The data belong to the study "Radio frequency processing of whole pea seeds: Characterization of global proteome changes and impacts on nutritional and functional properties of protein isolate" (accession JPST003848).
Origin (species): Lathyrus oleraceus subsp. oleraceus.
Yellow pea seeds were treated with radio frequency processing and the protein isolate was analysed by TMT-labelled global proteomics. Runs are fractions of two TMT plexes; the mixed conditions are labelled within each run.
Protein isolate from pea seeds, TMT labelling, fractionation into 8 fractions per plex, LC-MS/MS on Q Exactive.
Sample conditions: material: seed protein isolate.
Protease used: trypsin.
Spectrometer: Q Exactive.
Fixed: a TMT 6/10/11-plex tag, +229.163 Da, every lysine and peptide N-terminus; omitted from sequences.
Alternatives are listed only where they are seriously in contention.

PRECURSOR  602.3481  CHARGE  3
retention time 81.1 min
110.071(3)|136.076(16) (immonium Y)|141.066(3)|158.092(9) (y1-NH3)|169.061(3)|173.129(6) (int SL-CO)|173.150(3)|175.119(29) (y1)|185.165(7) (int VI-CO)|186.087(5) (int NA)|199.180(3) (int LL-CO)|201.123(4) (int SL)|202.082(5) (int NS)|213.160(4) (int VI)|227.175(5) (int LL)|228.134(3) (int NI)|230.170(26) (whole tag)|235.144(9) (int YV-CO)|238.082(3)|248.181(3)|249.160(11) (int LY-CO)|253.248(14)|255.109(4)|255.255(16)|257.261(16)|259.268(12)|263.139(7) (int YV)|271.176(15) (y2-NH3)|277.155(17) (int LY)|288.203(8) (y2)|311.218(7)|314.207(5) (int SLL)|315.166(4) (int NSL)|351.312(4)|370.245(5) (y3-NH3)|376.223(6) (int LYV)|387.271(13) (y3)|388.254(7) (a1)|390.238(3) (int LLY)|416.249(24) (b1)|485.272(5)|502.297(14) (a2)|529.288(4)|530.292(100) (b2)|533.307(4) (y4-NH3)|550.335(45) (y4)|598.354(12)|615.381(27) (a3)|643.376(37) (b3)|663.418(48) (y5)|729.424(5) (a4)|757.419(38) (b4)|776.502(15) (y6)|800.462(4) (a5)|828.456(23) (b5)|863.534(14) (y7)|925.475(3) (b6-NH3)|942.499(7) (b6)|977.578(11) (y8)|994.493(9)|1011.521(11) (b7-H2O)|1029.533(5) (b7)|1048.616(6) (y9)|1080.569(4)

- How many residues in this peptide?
  A total of 13 residues.

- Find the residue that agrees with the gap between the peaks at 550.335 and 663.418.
  The observed gap, 113.083, agrees with the residue mass of leucine or isoleucine (L/I), 113.084.

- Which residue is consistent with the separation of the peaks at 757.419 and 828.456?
  Peak-to-peak difference 71.037; matches alanine (A), residue mass 71.037.

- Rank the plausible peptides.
  WNINANSLLYVIR
Est. probability: 0.99

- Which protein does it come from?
  Legumin B (LEGB, P14594, Pisum sativum), residues 225 to 237 (shared; other genes: 7).

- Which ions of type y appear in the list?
  y1, y2, y3, y4, y5, y6, y7, y8 and y9.

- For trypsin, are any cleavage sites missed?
  Count: 0.

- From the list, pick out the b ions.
  b1, b2, b3, b4, b5, b6 and b7.